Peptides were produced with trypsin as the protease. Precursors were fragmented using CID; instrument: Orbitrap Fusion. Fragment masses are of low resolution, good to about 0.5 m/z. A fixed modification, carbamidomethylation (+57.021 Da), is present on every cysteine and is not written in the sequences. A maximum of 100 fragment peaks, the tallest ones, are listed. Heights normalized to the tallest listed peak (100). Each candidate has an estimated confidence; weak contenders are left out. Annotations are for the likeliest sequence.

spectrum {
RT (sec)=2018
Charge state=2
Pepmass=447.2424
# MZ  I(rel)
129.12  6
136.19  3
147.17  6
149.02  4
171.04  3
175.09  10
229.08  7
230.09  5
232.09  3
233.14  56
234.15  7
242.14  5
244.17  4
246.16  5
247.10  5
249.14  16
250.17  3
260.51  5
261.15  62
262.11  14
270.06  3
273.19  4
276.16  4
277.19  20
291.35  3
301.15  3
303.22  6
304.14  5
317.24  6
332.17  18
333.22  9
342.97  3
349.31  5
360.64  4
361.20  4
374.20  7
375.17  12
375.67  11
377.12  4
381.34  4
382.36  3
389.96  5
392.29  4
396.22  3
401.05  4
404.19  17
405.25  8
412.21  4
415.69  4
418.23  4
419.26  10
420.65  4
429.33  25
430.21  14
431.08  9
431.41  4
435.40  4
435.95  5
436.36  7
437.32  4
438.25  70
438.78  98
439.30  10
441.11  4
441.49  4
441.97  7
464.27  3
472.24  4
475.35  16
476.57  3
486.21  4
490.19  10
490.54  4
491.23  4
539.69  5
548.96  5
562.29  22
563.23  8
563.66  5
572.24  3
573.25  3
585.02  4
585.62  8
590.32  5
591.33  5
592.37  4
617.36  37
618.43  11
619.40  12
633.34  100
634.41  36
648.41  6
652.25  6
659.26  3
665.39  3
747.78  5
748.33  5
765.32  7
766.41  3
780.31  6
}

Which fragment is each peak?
{"175.09": "y1", "233.14": "a2", "246.16": "y2", "261.15": "b2", "332.17": "b3", "404.19": "y4", "419.26": "b4", "438.25": "parent-H2O++", "472.24": "b5-H2O", "475.35": "y5", "490.19": "b5", "562.29": "y6", "563.23": "y6 iso1", "633.34": "y7", "634.41": "y7 iso1", "648.41": "b7"}

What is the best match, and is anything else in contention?
* LFASASAAR 0.99

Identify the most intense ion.
For m/z 633.34, the assignment is y7: the last 7 residues (ASASAAR), charge 1+.